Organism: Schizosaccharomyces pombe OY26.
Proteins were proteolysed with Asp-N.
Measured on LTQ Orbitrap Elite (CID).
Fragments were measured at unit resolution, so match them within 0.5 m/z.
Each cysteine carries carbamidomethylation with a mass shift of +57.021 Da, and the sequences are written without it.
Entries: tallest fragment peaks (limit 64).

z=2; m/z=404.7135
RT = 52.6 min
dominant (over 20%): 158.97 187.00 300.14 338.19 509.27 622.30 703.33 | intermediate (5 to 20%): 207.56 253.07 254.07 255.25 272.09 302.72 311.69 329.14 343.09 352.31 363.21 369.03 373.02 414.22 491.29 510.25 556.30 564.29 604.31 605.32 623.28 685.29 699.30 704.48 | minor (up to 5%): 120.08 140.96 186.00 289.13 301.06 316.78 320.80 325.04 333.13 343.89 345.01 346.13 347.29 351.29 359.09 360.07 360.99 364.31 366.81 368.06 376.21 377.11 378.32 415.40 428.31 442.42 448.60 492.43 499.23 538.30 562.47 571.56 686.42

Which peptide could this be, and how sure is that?
1. DAIKQFS, probability 99%

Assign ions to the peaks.
253.07 y2; 509.27 y4; 622.30 y5; 311.69 y5^2+; 187.00 b2; 300.14 b3; 428.31 b4; 556.30 b5; 703.33 b6; 491.29 y4-H2O; 604.31 y5-H2O; 338.19 y6-H2O^2+; 538.30 b5-H2O; 685.29 b6-H2O; 158.97 a2; 272.09 a3; 120.08 F immonium; 492.43 y4-H2O isotope; 510.25 y4 isotope; 623.28 y5 isotope; 686.42 b6-H2O isotope; 704.48 b6 isotope

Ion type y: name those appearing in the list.
y2, y4 and y5.

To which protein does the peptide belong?
NAD-dependent malic enzyme (mae2, P40375), residues 109 to 115.